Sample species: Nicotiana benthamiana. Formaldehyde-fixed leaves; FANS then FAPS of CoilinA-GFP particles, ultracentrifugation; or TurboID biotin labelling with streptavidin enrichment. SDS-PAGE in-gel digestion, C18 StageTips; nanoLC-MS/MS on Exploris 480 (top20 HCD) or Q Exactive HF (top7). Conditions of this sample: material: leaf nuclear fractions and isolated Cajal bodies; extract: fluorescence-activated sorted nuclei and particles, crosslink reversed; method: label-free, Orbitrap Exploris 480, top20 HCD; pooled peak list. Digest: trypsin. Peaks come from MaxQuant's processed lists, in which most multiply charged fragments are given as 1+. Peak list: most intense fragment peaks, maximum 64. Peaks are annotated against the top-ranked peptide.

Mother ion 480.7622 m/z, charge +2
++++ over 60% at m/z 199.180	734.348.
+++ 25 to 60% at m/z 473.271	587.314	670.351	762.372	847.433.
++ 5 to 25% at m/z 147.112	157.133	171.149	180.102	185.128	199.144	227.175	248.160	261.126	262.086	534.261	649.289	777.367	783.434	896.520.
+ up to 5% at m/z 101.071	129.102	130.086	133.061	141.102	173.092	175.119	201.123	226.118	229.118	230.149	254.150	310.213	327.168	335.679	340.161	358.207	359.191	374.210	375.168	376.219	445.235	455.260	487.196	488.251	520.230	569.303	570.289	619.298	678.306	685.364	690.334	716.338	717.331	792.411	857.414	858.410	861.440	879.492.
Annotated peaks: 101.07 imm Q, 129.10 y1-H2O, 130.09 y1-NH3, 147.11 y1, 199.18 a2, 226.12 internal-PQ, 227.18 b2, 230.15 y2-H2O, 248.16 y2, 261.13 internal-LM(+15.99), 262.09 internal-M(+15.99)N, 310.21 b3-CH4SO, 327.17 internal-PQT, 340.16 internal-NPQ, 358.21 y3-H2O, 359.19 y3-NH3, 374.21 b3, 375.17 internal-LM(+15.99)N, 376.22 y3, 455.26 y4-H2O, 473.27 y4, 487.20 internal-M(+15.99)NPQ, 488.25 b4, 569.30 y5-H2O, 570.29 y5-NH3, 587.31 y5, 670.35 y6-CH4SO, 716.34 y6-H2O, 734.35 y6, 783.43 y7-CH4SO, 847.43 y7
Top hit: LLM(+15.99)NPQTK (very strong, 99%)
PTMs: oxidation on M3
Precursor error: -1.2 ppm
Matched intensity: 70%
Bond coverage: 7 of 7
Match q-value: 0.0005
Residues whose order the peaks leave open: none